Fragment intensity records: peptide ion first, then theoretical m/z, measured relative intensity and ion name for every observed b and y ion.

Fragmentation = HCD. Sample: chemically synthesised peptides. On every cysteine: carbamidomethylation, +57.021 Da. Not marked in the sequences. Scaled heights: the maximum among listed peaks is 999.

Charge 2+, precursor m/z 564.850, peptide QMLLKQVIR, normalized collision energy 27
175.119	428	y1+
260.106	571	b2+
373.190	428	b3+
387.271	143	y3+
435.300	428	y7++
500.820	285	y8++
515.330	856	y4+
643.425	999	y5+
756.509	856	y6+
869.593	856	y7+

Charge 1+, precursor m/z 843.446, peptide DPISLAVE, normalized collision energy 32
213.087	260	b2+
247.129	170	y2+
326.171	400	b3+
413.203	539	b4+
526.287	260	b5+
597.324	999	b6+
696.393	110	b7+

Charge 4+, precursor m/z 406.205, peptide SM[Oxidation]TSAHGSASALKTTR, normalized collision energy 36
175.119	230	y1+
235.075	80	b2+
253.158	60	y4++
276.167	150	y2+
309.700	40	y5++
345.219	50	y6++
376.876	180	y11+++
377.214	999	y3+
388.735	70	y7++
400.555	20	y12+++
424.253	40	y8++
429.565	60	y13+++
463.248	30	y14+++
467.769	40	y9++
483.233	20	b15+++
496.280	170	y10++
505.309	769	y4+
564.810	160	y11++
618.393	270	y5+
643.844	20	y13++
689.430	130	y6+
694.368	10	y14++
776.462	160	y7+
847.500	70	y8+
934.532	70	y9+
991.553	190	y10+

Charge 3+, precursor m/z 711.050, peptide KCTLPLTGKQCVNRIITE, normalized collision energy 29
148.060	182	y1+
249.108	477	y2+
289.133	227	b2+
300.662	45	b5++
357.204	11	b6++
362.192	45	y3+
390.181	68	b3+
407.728	11	b7++
475.276	79	y4+
500.286	23	b9++
503.265	341	b4+
564.316	102	b10++
566.793	23	y9++
600.317	34	b5+
630.840	68	y10++
631.377	79	y5+
644.331	34	b11++
659.351	91	y11++
693.865	23	b12++
709.875	125	y12++
713.401	125	b6+
745.420	204	y6+
750.887	11	b13++
766.417	34	y13++
814.449	102	b7+
814.943	999	y14++
828.937	68	b14++
844.489	159	y7+
871.471	307	b8+
885.479	136	b15++
922.009	261	y16++
942.021	193	b16++
992.545	34	b17++
999.566	91	b9+
1002.024	420	y17++
1004.519	363	y8+
1132.578	250	y9+
1260.673	11	y10+
1317.694	57	y11+
1418.742	23	y12+

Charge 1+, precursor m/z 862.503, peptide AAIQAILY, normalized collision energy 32
143.081	30	b2+
256.166	190	b3+
295.165	70	y2+
384.224	410	b4+
455.261	999	b5+
568.345	300	b6+
681.429	20	b7+

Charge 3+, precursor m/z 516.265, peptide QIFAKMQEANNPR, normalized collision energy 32
175.119	183	y1+
242.150	73	b2+
272.172	402	y2+
286.151	24	y5++
386.215	219	y3+
389.218	24	b3+
414.702	24	y7++
500.258	621	y4+
544.269	731	y9++
571.295	975	y5+
579.788	548	y10++
653.322	999	y11++
700.337	828	y6+
709.864	61	y12++
719.391	61	b6+
828.396	658	y7+
959.436	743	y8+
1087.531	73	y9+
1158.568	24	y10+

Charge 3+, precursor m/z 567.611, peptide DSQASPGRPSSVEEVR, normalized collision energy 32
175.119	50	y1+
203.066	70	b2+
274.187	170	y2+
331.125	90	b3+
402.162	80	b4+
403.230	30	y3+
489.194	20	b5+
532.273	30	y4+
558.294	60	y10++
606.820	959	y11++
650.336	909	y12++
685.855	999	y13++
749.884	160	y14++
902.458	70	y8+

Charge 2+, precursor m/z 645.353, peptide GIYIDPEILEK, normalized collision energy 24
147.113	40	y1+
171.113	130	b2+
276.155	30	y2+
334.176	579	b3+
364.713	10	y6++
389.239	60	y3+
422.227	10	y7++
447.260	110	b4+
478.769	10	y8++
502.324	20	y4+
560.300	500	y9++
562.287	80	b5+
631.366	10	y5+
728.419	689	y6+
788.383	20	b7+
843.446	999	y7+
901.467	20	b8+
956.530	539	y8+
1119.593	390	y9+

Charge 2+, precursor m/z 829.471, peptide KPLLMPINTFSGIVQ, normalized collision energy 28
147.076	709	y1+
226.155	20	b2+
246.145	999	y2+
339.239	30	b3+
359.229	20	y3+
416.250	50	y4+
452.323	140	b4+
503.282	50	y5+
504.799	40	b9++
578.333	30	b10++
583.364	400	b5+
621.849	40	b11++
650.351	280	y6+
706.902	340	b13++
756.436	120	b14++
793.500	70	b7+
907.543	50	b8+
1008.591	60	b9+
1075.578	70	y10+
1155.659	100	b10+
1206.619	20	y11+
1242.692	80	b11+
1299.713	250	b12+
1412.797	320	b13+
1511.865	90	b14+

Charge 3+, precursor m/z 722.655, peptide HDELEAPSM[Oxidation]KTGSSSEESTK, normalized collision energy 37
147.113	220	y1+
248.160	180	y2+
253.093	709	b2+
312.635	30	b5++
335.193	260	y3+
382.136	330	b3+
464.235	180	y4+
495.220	310	b4+
570.773	60	y11++
593.278	80	y5+
624.262	500	b5+
680.310	100	y6+
695.299	999	b6+
736.333	140	y14++
767.342	110	y7+
771.851	100	y15++
792.352	30	b7+
854.374	150	y8+
879.384	130	b8+
911.395	549	y9+
1012.443	679	y10+
1014.949	50	y19++
1026.420	70	b9+
1140.538	190	y11+
1471.658	30	y14+

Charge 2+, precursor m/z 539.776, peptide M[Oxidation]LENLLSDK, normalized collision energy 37
147.113	400	y1+
261.127	290	b2+
262.140	380	y2+
349.172	999	y3+
390.169	150	b3+
462.256	539	y4+
504.212	70	b4+
575.340	210	y5+
617.296	60	b5+
689.383	380	y6+
818.425	589	y7+
931.509	180	y8+